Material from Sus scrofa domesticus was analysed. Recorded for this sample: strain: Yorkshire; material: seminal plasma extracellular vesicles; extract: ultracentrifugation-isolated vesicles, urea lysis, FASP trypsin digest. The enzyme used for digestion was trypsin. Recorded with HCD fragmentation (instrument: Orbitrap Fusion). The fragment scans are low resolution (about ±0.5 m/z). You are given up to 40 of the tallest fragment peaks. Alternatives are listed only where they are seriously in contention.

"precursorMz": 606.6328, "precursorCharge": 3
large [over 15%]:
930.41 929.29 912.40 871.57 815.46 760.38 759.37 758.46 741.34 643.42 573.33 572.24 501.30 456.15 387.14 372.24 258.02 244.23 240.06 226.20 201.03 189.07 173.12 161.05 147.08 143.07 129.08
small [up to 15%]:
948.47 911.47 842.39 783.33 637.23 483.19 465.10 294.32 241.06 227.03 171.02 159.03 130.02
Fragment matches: {"y1": 147.08, "y2": 244.23, "y5": 572.24, "y6": 643.42, "y7": 758.46, "y8": 871.57, "y1-H2O": 129.08, "b7-H2O": 842.39, "y2-H2O or b2-H2O": 226.20, "b3 or y3": 372.24, "b4 or y4": 501.30, "b6-H2O or y7-NH3": 741.34, "y5+i": 573.33}
Best hit: ENKEEETSIDAAEKPK
P(correct): 99%
Precursor error: +4.1 ppm
Backbone bonds with an ion: 6 of 15
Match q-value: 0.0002
Observed mass: 1816.877 Da
Residues the ladder does not order: E1-S8, A12-K14